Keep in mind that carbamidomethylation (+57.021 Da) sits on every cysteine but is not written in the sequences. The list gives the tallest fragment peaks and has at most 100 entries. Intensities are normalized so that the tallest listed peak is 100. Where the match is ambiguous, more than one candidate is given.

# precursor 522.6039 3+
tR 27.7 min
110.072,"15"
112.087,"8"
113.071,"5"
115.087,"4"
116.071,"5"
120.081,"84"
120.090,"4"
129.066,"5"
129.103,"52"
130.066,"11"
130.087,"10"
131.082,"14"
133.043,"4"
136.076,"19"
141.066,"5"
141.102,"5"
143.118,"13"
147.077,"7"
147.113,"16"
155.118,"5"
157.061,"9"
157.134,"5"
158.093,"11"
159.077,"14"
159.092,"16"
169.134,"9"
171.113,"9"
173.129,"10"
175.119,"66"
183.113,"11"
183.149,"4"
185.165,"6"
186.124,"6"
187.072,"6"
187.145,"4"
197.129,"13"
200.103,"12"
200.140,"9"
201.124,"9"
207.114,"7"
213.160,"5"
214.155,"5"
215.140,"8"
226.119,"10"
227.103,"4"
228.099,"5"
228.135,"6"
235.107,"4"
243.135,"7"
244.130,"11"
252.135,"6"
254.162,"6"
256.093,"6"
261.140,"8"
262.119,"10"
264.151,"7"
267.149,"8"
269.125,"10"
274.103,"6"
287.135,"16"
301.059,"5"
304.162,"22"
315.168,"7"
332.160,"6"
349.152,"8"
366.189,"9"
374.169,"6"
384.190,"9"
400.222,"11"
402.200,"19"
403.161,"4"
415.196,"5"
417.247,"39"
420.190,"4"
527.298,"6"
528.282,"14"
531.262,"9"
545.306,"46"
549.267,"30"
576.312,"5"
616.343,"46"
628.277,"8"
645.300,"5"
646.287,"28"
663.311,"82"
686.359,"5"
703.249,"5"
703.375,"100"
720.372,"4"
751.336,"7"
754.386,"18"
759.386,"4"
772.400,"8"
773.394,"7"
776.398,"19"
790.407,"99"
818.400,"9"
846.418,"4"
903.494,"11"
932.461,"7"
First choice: KDASFNLSSAQIER, firm
Mods: none
Calculated monoisotopic mass: 1564.7845 Da
Precursor error: +3.4 ppm
Share of listed intensity explained: 70%
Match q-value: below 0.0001
Measured neutral mass: 1564.790 Da
Stretches of unproven order: K1-D2
Ions assigned:
  175.119 y1 +R
  304.162 y2 +E
  417.247 y3 +I
  545.306 y4 +Q
  616.343 y5 +A
  703.375 y6 +S
  790.407 y7 +S
  903.494 y8 +L
  244.130 b2 +KD
  315.168 b3 +A
  402.200 b4 +S
  549.267 b5 +F
  663.311 b6 +N
  332.160 b6 2+
  776.398 b7 +L
  158.093 y1-NH3
  287.135 y2-NH3
  400.222 y3-NH3
  527.298 y4-H2O
  528.282 y4-NH3
  264.151 y4-H2O 2+
  772.400 y7-H2O
  226.119 b2-H2O
  227.103 b2-NH3
  384.190 b4-H2O
  531.262 b5-H2O
  645.300 b6-H2O
  646.287 b6-NH3
  131.082 AS-CO internal
  141.066 AS-H2O internal
  159.077 AS internal
  173.129 LS-CO internal
  183.113 LS-H2O internal
  187.072 DA internal
  200.103 AQ internal
  200.140 NL-CO internal
  201.124 LS internal
  207.114 SF-CO internal
  215.140 IE-CO internal
  228.135 NL internal
  235.107 SF internal
  243.135 IE internal
  256.093 DAS-H2O internal
  262.119 FN internal
  274.103 DAS internal
  349.152 SFN internal
  374.169 SSAQ internal
  420.190 ASFN internal
  112.087 imm(R-NH3)
  120.081 imm(F)

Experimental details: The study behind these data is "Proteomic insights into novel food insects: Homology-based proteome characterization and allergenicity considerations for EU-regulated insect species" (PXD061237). Sample details: material: dried whole insect powder. The proteins underwent trypsin digestion. Instrument | Q Exactive HF.